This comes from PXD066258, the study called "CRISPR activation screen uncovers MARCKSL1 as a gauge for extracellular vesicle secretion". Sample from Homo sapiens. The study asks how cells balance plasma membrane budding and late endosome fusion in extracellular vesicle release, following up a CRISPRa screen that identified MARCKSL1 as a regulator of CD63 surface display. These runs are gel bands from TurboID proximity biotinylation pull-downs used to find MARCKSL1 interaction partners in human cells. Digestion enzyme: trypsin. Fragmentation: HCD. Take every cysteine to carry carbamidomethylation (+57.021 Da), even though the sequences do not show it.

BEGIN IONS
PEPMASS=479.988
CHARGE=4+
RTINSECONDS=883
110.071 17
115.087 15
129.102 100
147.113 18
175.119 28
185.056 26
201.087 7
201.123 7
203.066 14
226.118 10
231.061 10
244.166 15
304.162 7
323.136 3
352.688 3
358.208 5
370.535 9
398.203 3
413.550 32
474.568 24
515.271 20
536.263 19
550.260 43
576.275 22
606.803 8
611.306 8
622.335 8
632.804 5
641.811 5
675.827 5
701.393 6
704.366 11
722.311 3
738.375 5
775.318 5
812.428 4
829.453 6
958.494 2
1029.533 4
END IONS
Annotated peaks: 147.113 = y1 +K; 244.166 = y2 +P; 358.208 = y3 +N; 701.393 = y6 +NTK; 829.453 = y7 +Q; 958.494 = y8 +E; 1029.533 = y9 +A; 515.271 = y9 2+; 622.335 = y11 2+ +TL; 231.061 = b2 +DD; 775.318 = b7; 129.102 = y1-H2O; 812.428 = y7-NH3; 203.066 = a2
Potential peptides:
  DDSNNKTLAEQNTKNPK	99%
Elemental formula: C77H129N25O32
Calculated monoisotopic mass: 1915.9235 Da
Explained intensity: 40%
Backbone bonds with an ion: 10 of 16
Source protein: Zinc finger protein 638 (ZNF638, Q14966)
Position in protein: 1503-1519
Residues whose order the peaks leave open: S3-K6, N12-K14